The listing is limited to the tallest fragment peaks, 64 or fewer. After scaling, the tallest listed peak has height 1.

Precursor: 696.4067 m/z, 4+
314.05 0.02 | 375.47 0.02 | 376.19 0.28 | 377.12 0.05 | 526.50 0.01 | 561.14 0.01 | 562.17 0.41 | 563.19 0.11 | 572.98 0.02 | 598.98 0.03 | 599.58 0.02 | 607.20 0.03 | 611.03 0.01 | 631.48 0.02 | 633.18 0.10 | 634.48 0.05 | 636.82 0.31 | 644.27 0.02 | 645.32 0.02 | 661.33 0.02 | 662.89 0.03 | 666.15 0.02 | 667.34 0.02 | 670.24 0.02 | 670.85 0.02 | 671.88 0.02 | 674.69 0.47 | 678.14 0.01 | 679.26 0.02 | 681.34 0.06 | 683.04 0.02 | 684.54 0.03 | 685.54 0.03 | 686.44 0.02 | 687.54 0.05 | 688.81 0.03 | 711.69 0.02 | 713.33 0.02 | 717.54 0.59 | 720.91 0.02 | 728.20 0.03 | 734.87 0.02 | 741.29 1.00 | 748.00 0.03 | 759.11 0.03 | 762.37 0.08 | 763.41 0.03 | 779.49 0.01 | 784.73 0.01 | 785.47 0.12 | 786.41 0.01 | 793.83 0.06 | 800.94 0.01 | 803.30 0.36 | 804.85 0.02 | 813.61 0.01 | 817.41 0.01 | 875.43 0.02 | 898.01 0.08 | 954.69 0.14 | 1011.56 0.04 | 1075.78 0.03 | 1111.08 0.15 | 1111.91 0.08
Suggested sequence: (+229.16)-LNYTRPGLPTLNPQLLEAWK(+229.16) 0.99
Mods: a TMT 6/10/11-plex tag on the N-terminus and a TMT 6/10/11-plex tag on K20
Chemical formula: C124[13C]8H210N30[15N]2O33
Explained intensity: 30%
Bond coverage: 8 of 19
Protein match: Zinc finger protein 512B (Zfp512b, B7ZCR6)
Protein positions: 699-718
Observed mass: 2781.598 Da
Order not fixed by the main ion series: L1-T10, L11-N12, P13-Q14
Assigned peaks: y1 376.19, y1 isotope 377.12, y2 562.17, y2 isotope 563.19, y3 633.18, y10^2+ 720.91, y4 762.37, y4 isotope 763.41, b12^2+ 785.47, y5 875.43, b14^2+ 898.01, b15^2+ 954.69, b17^2+ 1075.78, b18^2+ 1111.08

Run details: Sample organism: Mus musculus. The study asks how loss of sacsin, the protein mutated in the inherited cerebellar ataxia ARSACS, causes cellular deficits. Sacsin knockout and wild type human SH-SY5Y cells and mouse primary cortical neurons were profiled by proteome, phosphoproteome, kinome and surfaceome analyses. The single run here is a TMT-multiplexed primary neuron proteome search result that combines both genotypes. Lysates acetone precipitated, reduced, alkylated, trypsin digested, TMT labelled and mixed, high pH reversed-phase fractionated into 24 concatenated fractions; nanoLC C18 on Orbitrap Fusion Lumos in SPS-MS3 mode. Cleaved with trypsin. Fragmentation: CID. Fragment masses are of low resolution, good to about 0.5 m/z.